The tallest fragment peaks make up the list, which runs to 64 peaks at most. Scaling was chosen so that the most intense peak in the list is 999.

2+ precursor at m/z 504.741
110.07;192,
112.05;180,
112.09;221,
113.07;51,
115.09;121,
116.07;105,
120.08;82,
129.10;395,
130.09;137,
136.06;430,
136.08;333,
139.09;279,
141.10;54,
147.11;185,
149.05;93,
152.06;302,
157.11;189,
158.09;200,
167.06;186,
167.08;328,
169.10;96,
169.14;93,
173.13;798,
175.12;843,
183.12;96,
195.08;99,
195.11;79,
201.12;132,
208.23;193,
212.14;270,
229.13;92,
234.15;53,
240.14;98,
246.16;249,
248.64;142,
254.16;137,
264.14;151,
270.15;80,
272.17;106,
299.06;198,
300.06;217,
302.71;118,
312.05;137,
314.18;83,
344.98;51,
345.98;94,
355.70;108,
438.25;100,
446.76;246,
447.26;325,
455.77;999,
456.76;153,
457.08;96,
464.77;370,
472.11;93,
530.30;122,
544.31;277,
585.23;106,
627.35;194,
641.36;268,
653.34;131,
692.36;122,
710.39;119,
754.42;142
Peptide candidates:
- SIS(ph)PPNSVK (0.98)
Modified residues: phosphorylation on S3
Formula: C40H70N11O17P
Theoretical neutral mass: 1007.4689 Da
Measured neutral mass: 1007.467 Da
Residues whose order the peaks leave open: S1-I2, N6-V8
Labelled peaks: a2 173.13, y1-H2O 129.10, y4 447.26, y5 544.31, y6 641.36, y1 147.11, y1-NH3 130.09, b2 201.12, y7-H3PO4 710.39, y7-H3PO4²⁺ 355.70, b2-H2O 183.12, b3-H3PO4 270.15

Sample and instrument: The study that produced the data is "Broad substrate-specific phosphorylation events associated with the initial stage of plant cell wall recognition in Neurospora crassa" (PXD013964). Sample: Neurospora crassa. Sample conditions: strain: FGSC 2489; genotype: wild type; medium: Vogel's salts, pre-grown on 2% sucrose; treatment: D-glucose; dose: 2 mM; time: 2 minute; extract: IMAC phosphopeptide enrichment. Proteins were cut into peptides with trypsin. MS/MS acquired on Q Exactive.